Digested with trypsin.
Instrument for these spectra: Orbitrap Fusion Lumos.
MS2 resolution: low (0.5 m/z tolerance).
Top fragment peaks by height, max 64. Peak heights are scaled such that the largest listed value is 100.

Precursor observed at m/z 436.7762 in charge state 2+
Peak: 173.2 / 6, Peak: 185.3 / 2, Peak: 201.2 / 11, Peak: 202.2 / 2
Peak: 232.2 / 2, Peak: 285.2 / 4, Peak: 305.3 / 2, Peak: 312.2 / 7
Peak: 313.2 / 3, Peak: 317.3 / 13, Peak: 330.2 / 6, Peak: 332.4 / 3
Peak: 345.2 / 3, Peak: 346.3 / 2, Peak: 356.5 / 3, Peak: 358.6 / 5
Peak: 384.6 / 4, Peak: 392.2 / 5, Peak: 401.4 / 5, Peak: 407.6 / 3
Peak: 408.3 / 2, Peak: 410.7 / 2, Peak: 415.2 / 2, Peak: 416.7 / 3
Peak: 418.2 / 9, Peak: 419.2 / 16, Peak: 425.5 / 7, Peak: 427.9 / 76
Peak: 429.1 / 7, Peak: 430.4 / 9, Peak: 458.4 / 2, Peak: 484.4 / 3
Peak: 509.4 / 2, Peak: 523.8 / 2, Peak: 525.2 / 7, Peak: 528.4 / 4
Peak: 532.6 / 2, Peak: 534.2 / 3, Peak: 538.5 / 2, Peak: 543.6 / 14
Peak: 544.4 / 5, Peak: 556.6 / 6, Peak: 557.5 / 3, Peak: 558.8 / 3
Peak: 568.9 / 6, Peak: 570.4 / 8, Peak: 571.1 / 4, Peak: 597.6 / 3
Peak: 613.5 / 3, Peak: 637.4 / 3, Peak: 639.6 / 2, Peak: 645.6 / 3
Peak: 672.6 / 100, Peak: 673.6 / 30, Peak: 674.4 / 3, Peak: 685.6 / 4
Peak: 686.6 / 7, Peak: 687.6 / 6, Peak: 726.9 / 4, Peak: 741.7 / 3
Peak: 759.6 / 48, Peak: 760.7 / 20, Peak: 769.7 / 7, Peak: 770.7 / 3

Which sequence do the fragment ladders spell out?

The precursor's neutral mass is 871.538 Da, given m/z 436.7762 and charge 2+.

y series from the C-terminal end, starting value H2O + H+ (19.018):
y? 317.3: +298.3 = a gap of unknown composition
y? 430.4: +113.1 = L/I
y? 543.6: +113.2 = L/I
y? 672.6: +129.0 = E
y? 759.6: +87.0 = S
Beyond the last y ion, up to the whole peptide (MH+): 112.9 = L/I

The b ions, taken from the N-terminus, build up from a proton (1.007):
b2 201.2: +200.2 = a mass that would fit A + E, or C + P, or L/I + S, or T + V
b3 330.2: +129.0 = E
b? 613.5: +283.3 = a mass that would fit P + W
From the last b ion to the whole peptide (MH+ - H2O): 241.0 = a mass that would fit K/Q + L/I

Joining the ladders at b 613.5 and y 317.3: 57.2 = G

These steps get as far as LSELLG[gap 241.0], leaving the gaps open. Read L as L or I.

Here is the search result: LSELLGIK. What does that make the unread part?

Gap 241.0 -> IK (241.179)
Its calculated mass is 871.538 Da, and the precursor gives 871.538.

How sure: confident, 99%
Explained peaks: 173.2 a2 | 201.2 b2 | 312.2 b3-H2O | 317.3 y3 | 330.2 b3 | 427.9 precursor-H2O²⁺ | 430.4 y4 | 538.5 b5-H2O | 543.6 y5 | 544.4 y5+i | 613.5 b6 | 672.6 y6 | 673.6 y6+i | 759.6 y7 | 760.7 y7+i